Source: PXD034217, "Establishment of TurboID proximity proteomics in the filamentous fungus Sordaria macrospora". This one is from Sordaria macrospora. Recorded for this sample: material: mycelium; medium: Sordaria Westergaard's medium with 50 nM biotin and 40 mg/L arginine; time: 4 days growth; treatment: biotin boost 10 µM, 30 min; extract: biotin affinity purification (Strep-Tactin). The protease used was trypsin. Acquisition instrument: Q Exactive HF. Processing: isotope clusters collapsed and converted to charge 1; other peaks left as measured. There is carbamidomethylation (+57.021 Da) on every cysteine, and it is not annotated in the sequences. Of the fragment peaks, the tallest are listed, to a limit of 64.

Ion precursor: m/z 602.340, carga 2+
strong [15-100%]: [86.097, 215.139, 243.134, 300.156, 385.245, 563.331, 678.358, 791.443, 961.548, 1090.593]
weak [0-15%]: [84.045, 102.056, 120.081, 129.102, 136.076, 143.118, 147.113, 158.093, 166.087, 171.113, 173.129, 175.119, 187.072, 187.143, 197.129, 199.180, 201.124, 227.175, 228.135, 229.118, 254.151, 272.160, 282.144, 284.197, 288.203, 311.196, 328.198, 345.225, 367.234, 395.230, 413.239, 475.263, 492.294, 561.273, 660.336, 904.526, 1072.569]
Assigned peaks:
175.119	y1
288.203	y2
345.225	y3
492.294	y4
563.331	y5
678.358	y6
791.443	y7
904.526	y8
961.548	y9
1090.593	y10
243.134	b2
300.156	b3
413.239	b4
158.093	y1-NH3
328.198	y3-NH3
475.263	y4-NH3
282.144	b3-H2O
395.230	b4-H2O
215.139	a2
272.160	a3
385.245	a4
143.118	int. GL-CO
171.113	int. GL
187.072	int. EG
199.180	int. LL-CO
201.124	int. LD-CO
227.175	int. LL
229.118	int. LD
284.197	int. GLL
84.045	E-H2O immonium
86.097	L/I immonium
102.056	E immonium
120.081	F immonium
Interpretation: IEGLLDAFGLR - 99%
Calculated mass: 1202.6659 Da; Share of listed intensity explained: 96%; Backbone bonds with an ion: 10 of 10; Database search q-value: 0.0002; Protein match: ABC transporter domain-containing protein (SMACR_06701, A0A8S8ZTT0); Taxon: Sordaria macrospora; Precursor neutral mass: 1202.665 Da; Stretches of unproven order: none